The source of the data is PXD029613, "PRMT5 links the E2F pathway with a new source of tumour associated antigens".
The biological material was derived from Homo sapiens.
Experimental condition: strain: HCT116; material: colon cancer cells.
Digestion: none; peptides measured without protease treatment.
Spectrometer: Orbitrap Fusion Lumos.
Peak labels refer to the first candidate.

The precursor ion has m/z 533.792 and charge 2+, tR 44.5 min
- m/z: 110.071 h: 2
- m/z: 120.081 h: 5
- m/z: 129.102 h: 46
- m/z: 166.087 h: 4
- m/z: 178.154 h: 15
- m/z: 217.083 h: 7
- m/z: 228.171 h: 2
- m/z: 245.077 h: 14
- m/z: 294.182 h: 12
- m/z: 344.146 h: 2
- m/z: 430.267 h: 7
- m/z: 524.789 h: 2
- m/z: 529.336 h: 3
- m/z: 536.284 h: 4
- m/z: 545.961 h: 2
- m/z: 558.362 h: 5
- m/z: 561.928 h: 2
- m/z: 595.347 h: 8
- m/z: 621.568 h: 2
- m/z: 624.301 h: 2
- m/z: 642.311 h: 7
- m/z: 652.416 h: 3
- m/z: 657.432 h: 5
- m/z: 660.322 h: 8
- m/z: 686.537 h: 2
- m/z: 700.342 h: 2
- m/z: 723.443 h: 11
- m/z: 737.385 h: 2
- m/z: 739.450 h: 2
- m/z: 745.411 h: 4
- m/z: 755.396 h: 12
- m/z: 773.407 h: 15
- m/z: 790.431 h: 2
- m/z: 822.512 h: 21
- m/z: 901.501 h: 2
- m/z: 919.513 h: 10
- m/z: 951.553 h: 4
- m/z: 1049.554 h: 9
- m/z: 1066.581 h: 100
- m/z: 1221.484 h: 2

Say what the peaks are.
y1 = 166.09, y2 = 294.18, y5 = 595.35, y6 = 723.44, y7 = 822.51, y8 = 951.55, b2 = 245.08, b3 = 344.15, b6 = 660.32, b7 = 773.41, b8 = 901.50, b6-H2O = 642.31, b7-H2O = 755.40, a2 = 217.08, a7 = 745.41, p-H2O++ = 524.79, p = 1066.58, int. KSTI = 430.27, immonium F = 120.08

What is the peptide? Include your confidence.
DEVKSTIKF - firm, 99%

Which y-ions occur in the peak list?
y1, y2, y5, y6, y7 and y8.